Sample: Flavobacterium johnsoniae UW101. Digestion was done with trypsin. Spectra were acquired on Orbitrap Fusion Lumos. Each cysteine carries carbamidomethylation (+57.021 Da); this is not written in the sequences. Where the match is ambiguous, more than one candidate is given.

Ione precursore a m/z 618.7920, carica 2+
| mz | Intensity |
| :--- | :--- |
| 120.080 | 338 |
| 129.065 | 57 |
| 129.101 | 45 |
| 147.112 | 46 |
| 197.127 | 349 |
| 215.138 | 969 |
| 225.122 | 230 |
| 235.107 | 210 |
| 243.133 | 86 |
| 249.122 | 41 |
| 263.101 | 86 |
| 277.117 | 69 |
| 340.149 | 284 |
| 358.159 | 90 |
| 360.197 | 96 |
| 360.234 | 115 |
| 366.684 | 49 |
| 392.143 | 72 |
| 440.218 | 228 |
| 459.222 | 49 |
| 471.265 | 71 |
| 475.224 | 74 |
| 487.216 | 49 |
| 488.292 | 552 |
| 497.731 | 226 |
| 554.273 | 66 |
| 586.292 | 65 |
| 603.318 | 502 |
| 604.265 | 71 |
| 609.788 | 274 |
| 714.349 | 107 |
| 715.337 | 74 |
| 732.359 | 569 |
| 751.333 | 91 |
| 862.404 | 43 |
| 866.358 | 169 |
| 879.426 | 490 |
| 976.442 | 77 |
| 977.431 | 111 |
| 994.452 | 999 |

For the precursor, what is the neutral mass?
Using (m/z − 1.00728) × 2, the mass is 1235.569 Da.

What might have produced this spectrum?
  EIDFEDQGRK (confidence 99%)

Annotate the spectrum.
imm. F	120.080
y1-H2O	129.101
y1	147.112
a2	215.138
b2-H2O	225.122
internal-DF-CO	235.107
b2	243.133
internal-FE-CO	249.122
internal-DF	263.101
internal-FE	277.117
b3-H2O	340.149
b3	358.159
y3	360.234
y6++	366.684
internal-DFE	392.143
y7++	440.218
y4-NH3	471.265
b4-H2O	487.216
y4	488.292
y8++	497.731
y9++	554.273
y5-NH3	586.292
y5	603.318
precursor-H2O++	609.788
y6-H2O	714.349
y6-NH3	715.337
y6	732.359
y7-NH3	862.404
y7	879.426
y8-H2O	976.442
y8-NH3	977.431
y8	994.452

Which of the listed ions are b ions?
b2 and b3.

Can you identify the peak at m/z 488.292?
mz=488.292; ion=y4; description=the last 4 residues (QGRK), charge 1+

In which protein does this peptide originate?
Methyltransferase type 11 (Fjoh_2494, A5FGZ9), residues 194 to 203.

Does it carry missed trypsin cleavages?
n = 1; after R9.